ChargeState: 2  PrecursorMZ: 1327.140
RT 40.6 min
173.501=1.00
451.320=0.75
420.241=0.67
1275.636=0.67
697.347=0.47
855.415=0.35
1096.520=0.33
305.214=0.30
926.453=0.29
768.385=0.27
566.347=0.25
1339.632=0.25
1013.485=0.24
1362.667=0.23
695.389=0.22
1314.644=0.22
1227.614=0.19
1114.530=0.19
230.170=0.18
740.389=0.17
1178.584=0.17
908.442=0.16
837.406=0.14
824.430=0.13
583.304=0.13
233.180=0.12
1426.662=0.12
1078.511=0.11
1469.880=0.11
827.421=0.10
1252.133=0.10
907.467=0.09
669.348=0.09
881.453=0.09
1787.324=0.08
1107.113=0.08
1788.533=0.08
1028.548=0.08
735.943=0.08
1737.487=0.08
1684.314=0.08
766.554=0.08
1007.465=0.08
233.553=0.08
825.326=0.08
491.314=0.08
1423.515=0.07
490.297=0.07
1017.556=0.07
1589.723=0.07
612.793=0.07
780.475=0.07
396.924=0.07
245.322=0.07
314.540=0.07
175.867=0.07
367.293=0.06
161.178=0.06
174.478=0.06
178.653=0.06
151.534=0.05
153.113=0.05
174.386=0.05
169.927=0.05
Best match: [TMTpro]-DYNASASTISPPSSM[Oxidation]EEDK[TMTpro] (firm, 99%)
Formula: C99[13C]14H179N23[15N]4O43S
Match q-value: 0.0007
Organism: Rattus norvegicus
Precursor neutral mass: 2652.265 Da
Fragment annotation:
305.214,tag ion
420.241,b_1
451.320,y_1
566.347,y_2
583.304,b_2
669.348,a_3
695.389,y_3
697.347,b_3
740.389,a_4
768.385,b_4
824.430,y_4
827.421,a_5
837.406,b_5-18
855.415,b_5
907.467,y_5-64
908.442,b_6-18
926.453,b_6
1013.485,b_7
1096.520,b_8-18
1114.530,b_8
1178.584,y_8-64
1227.614,b_9
1275.636,y_9-64
1314.644,b_10
1339.632,y_9
1362.667,y_10-64
1426.662,y_10

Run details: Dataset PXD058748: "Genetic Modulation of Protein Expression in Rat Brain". The sample originates from Rattus norvegicus. The proteins had been digested by trypsin. Acquisition details: instrument Orbitrap Fusion, fragmentation HCD.